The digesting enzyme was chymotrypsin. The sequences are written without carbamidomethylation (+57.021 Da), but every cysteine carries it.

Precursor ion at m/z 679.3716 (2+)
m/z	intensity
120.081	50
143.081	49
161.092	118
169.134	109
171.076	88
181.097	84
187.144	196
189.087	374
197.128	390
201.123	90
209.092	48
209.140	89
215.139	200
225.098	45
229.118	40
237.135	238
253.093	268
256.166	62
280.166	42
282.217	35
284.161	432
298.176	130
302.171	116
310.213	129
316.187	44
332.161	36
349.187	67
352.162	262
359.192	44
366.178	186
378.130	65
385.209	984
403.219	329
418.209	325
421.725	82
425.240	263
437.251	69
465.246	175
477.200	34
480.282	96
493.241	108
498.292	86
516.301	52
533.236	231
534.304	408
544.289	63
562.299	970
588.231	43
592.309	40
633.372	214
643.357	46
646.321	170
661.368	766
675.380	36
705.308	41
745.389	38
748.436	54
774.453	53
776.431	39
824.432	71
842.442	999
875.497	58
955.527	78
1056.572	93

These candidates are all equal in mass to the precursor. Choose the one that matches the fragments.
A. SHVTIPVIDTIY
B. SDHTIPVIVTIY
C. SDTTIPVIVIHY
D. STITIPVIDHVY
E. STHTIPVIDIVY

D - STITIPVIDHVY.

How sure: 99%
Labelled peaks:
a2: 161.092
PV-CO internal: 169.134
b2-H2O: 171.076
TI-CO internal: 187.144
b2: 189.087
PV internal: 197.128
ID-CO internal: 201.123
HV-CO internal: 209.140
TI internal: 215.139
DH-CO internal: 225.098
ID internal: 229.118
HV internal: 237.135
DH internal: 253.093
b3-H2O: 284.161
TIT-H2O internal: 298.176
b3: 302.171
IPV internal: 310.213
TIT internal: 316.187
DHV internal: 352.162
IDH internal: 366.178
b4-H2O: 385.209
b4: 403.219
y3: 418.209
y7++: 421.725
PVID internal: 425.240
VIDH internal: 465.246
b5-H2O: 498.292
b5: 516.301
y4: 533.236
PVIDH internal: 562.299
y5: 646.321
PVIDHV internal: 661.368
y6: 745.389
y7-H2O: 824.432
y7: 842.442
y8: 955.527
y9: 1056.572